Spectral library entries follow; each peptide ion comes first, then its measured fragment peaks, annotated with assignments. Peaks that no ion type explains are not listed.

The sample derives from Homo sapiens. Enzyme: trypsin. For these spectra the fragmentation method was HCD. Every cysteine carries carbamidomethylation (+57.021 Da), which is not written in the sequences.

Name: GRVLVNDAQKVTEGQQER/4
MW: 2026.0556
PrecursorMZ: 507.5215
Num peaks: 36
101.072 45 immonium Q
102.056 47 immonium E
112.088 11 immonium R-NH3
158.092 18 y1-NH3
175.120 92 y1
186.088 12 GQ internal
197.104 20 b2-NH3
200.104 12 AQ internal
201.124 17 VT internal
214.132 23 b2
230.078 23 ND internal
285.204 11 a3
304.162 26 y2
313.199 29 b3
398.289 29 a4
414.207 10 y3-H2O
415.194 17 y3-NH3
426.283 100 b4
432.221 58 y3
497.358 33 a5
525.352 55 b5
543.251 14 y4-NH3
560.281 18 y4
600.271 21 y5-NH3
617.302 53 y5
729.319 10 y6-NH3
737.390 13 b7-NH3
746.344 18 y6
754.424 43 b7
830.373 15 y7-NH3
847.392 52 y7
929.439 10 y8-NH3
936.494 10 b9-NH3
946.463 29 y8
953.522 25 b9
1074.559 12 y9
Confidence: almost certain, 99%

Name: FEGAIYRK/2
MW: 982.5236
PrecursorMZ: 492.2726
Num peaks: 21
102.056 7 immonium E
120.082 100 immonium F
129.103 3 y1-H2O
136.077 4 immonium Y
147.114 2 y1
249.125 47 a2
277.120 17 b2
286.188 1 y2-NH3
290.183 1 y4 2+
303.215 1 y2
334.141 8 b3
354.214 6 y6 2+
377.181 1 a4
405.177 1 b4
409.731 10 y7-H2O 2+
418.734 5 y7 2+
466.279 9 y3
650.403 6 y5
707.422 64 y6
818.455 3 y7-H2O
836.466 20 y7
Confidence: almost certain, 99%

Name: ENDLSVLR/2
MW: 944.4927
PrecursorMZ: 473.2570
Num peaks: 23
158.093 7 y1-NH3
175.120 64 y1
187.109 5 SV internal
201.125 20 LS internal
216.099 5 a2
226.084 74 b2-H2O
227.067 7 b2-NH3
229.119 6 DL internal
230.078 7 ND internal
244.094 9 b2
271.178 21 y2-NH3
288.205 83 y2
341.111 100 b3-H2O
359.122 18 b3
387.273 92 y3
454.195 11 b4-H2O
456.297 7 y4-H2O
457.281 7 y4-NH3
541.228 8 b5-H2O
587.391 90 y5
702.418 100 y6
799.436 5 y7-NH3
816.463 14 y7
Confidence: almost certain, 99%

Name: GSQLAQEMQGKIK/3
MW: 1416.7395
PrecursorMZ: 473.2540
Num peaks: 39
117.066 46 a2
127.051 23 b2-H2O
129.103 53 y1-H2O
130.086 21 y1-NH3
145.061 44 b2
147.113 52 y1
157.134 18 LA-CO internal
185.129 18 LA internal
186.123 17 GK internal
198.087 17 SQ-H2O internal
200.103 51 AQ internal
214.155 23 QL-CO internal
216.098 15 SQ internal
242.150 10 QL internal
255.109 34 b3-H2O
258.109 14 QE internal
260.197 35 y2
273.120 36 b3
313.187 26 QLA internal
329.148 18 AQE internal
352.710 14 y6 2+
386.204 10 b4
388.293 12 y3
389.149 12 QEM internal
408.226 18 y7-H2O 2+
445.314 74 y4
481.261 25 y8 2+
508.272 12 y9-NH3 2+
516.780 100 y9 2+
556.350 42 y5-NH3
573.318 49 y10 2+
628.344 38 y11-H2O 2+
628.840 90 y11-NH3 2+
704.413 72 y6
815.440 14 y7-H2O
833.454 100 y7
944.487 26 y8-NH3
961.512 21 y8
1032.550 35 y9
Confidence: almost certain, 99%